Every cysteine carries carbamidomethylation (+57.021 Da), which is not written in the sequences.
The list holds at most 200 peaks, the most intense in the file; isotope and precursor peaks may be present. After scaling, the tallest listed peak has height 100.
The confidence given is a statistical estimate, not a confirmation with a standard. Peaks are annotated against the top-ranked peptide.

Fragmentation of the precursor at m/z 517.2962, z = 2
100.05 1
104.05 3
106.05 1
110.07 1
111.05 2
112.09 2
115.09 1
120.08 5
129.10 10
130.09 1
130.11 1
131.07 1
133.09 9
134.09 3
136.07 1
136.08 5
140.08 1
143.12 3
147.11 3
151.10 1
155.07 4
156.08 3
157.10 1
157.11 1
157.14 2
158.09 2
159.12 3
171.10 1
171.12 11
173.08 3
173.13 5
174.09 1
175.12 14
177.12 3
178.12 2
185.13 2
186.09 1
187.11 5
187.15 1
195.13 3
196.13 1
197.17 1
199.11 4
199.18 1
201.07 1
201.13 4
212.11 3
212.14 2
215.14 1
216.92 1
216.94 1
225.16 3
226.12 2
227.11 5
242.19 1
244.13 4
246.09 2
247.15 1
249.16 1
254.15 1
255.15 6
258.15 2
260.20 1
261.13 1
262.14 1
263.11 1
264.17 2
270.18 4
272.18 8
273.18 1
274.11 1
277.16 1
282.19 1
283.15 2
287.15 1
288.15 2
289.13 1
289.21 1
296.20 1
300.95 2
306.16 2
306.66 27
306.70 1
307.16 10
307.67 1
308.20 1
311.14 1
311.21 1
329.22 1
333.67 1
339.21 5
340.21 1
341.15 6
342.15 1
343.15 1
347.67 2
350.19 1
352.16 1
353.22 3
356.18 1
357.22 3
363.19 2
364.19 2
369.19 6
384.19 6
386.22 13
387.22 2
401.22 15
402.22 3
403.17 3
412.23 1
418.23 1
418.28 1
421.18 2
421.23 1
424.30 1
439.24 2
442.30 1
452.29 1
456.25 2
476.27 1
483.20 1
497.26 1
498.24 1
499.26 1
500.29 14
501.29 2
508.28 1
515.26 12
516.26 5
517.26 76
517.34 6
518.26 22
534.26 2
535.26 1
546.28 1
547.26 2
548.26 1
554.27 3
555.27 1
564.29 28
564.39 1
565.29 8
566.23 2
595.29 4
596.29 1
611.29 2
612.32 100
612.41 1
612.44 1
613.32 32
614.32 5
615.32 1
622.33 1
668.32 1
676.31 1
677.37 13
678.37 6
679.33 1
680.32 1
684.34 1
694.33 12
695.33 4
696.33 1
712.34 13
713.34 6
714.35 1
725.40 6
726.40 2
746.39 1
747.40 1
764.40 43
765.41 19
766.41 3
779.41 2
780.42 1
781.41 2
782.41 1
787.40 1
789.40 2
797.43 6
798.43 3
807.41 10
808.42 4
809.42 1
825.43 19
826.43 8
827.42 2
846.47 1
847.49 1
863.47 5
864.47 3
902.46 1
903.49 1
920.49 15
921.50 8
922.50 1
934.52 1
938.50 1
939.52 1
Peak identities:
y1: 175.12
y3: 401.22
y4: 564.29
y5: 677.37
y6: 764.40
y7: 863.47
y8: 920.49
b2: 171.12
b3: 270.18
b4: 357.22
y1-H2O: 157.11
y1-NH3: 158.09
y3-NH3: 384.19
y4-H2O: 546.28
y4-NH3: 547.26
y6-H2O: 746.39
b4-H2O: 339.21
b5-H2O: 452.29
a2: 143.12
a3: 242.19
a4: 329.22
int GVS-H2O: 226.12
int GVS: 244.13
int SIY: 364.19
R-NH3 immonium: 112.09
Y immonium: 136.08
b4-H2O M+1: 340.21
y3 M+1: 402.22
y4-NH3 M+1: 548.26
y4 M+1: 565.29
y5 M+1: 678.37
y6-H2O M+1: 747.40
y6 M+1: 765.41
y6 M+2: 766.41
y7 M+1: 864.47
y8 M+1: 921.50
y8 M+2: 922.50
Proposed peptides:
- LGVSIYPER (prob. 99%)
Mods: none | Backbone bonds with an ion: 7 of 8 | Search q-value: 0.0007 | Observed mass: 1032.578 Da | Order not shown by the fragments: P7-E8
Likely interfering peptide: KYFDGTIIPENPR [z=3] - y2 272.18, y3 386.22, b3 439.24, y4 515.26, b4 554.27, b5 611.29, y5 612.32, b6 712.34, y6 725.40, b7 825.43

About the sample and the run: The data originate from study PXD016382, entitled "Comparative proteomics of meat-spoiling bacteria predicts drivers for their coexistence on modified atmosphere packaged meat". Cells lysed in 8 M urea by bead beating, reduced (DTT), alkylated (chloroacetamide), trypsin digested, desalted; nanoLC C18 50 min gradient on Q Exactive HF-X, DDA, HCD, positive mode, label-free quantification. Sample conditions: material: bacterial cells; medium: meat simulation medium; time: exponential growth phase. The protease here was trypsin. The measurements used Q Exactive HF-X as the mass spectrometer and HCD for fragmentation.